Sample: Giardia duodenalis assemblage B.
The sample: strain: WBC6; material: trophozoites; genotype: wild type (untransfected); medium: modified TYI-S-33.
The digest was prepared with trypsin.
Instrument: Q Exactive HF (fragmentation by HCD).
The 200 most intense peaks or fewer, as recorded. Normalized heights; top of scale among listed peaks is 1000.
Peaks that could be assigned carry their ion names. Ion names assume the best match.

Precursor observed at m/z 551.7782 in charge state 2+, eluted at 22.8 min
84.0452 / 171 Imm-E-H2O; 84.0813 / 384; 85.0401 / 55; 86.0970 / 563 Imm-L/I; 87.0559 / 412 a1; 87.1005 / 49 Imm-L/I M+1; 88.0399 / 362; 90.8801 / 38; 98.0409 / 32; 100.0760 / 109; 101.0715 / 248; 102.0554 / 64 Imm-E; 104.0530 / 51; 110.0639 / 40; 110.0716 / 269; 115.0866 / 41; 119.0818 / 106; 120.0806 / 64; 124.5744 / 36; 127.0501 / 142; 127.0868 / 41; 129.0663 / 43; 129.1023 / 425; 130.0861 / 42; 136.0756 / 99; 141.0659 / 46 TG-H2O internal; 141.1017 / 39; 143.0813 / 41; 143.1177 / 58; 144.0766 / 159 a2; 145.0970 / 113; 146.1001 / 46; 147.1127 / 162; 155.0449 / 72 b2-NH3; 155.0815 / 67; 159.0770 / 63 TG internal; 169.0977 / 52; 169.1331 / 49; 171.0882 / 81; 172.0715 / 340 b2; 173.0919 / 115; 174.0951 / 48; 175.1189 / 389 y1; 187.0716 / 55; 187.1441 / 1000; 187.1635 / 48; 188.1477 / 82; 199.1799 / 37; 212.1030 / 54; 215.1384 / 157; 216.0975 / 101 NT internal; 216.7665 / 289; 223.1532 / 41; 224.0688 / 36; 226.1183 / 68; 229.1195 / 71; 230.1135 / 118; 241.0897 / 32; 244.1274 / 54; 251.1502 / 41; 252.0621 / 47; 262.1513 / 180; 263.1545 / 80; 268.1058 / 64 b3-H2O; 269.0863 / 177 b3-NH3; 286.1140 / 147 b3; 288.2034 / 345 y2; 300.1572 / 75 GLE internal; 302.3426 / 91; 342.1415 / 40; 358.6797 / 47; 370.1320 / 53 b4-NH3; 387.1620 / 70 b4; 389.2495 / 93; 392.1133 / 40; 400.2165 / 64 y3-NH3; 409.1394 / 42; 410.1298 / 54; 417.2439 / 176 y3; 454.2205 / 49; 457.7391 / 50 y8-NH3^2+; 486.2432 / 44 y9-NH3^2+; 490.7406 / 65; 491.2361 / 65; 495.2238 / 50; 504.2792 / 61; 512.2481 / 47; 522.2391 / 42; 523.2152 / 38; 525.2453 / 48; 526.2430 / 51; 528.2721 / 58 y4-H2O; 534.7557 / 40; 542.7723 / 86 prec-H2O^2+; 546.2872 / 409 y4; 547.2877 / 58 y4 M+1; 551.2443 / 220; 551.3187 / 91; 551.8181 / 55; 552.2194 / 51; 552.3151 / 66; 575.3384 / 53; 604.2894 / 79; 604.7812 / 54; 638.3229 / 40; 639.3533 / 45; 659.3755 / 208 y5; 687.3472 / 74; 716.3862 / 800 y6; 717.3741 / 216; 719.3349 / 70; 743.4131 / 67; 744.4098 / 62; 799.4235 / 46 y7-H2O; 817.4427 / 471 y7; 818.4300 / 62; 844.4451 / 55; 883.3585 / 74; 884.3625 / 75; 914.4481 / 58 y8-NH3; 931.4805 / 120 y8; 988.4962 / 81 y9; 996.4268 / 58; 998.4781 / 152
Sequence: NGNTGLEELR (very high)
Modifications: none; Formula: C44H75N15O18; Precursor error: +0.4 ppm; Backbone bonds with an ion: 9 of 9; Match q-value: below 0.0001; Protein match: Transketolase (QR46_3322, A0A132NRR6); Position in protein: 215-224; Taxon: Giardia duodenalis; Measured neutral mass: 1101.542 Da